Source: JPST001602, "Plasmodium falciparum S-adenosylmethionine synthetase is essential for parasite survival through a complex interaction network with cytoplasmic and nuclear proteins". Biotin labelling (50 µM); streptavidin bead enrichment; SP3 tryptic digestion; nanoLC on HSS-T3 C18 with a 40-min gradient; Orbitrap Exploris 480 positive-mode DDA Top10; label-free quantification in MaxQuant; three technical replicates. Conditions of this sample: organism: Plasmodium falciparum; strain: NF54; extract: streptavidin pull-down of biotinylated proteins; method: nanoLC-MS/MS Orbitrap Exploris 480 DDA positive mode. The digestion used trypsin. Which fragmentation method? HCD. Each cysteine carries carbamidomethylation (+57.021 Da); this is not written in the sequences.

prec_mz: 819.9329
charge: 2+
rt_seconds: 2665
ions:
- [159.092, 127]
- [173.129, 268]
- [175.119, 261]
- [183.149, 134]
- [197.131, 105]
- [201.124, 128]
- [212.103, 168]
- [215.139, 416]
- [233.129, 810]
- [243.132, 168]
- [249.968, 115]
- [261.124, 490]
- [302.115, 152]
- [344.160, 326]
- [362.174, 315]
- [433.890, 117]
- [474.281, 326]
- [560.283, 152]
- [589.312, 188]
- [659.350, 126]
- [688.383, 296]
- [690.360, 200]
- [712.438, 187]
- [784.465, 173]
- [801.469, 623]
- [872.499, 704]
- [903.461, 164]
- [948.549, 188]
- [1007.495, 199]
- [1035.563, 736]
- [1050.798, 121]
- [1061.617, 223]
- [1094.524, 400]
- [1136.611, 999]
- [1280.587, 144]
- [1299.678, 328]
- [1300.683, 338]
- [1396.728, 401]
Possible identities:
1. ELPYTYALVDWIR 99%
Explained intensity: 73% | Backbone bonds with an ion: 10 of 12 | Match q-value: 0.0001 | Residues whose order the peaks leave open: E1-L2, W11-I12
Interpreted peaks:
- y(1), 175.119
- y(3), 474.281
- y(4), 589.312
- y(5), 688.383
- y(6), 801.469
- y(7), 872.499
- y(8), 1035.563
- y(9), 1136.611
- y(10), 1299.678
- y(11), 1396.728
- b(2), 243.132
- y(11)-17(2+), 690.360
- a(2), 215.139
- PY-28 internal, 233.129
- PY internal, 261.124
- DW internal, 302.115
- PYT-18 internal, 344.160
- PYT internal, 362.174
- W immonium, 159.092
- y(10) 13C, 1300.683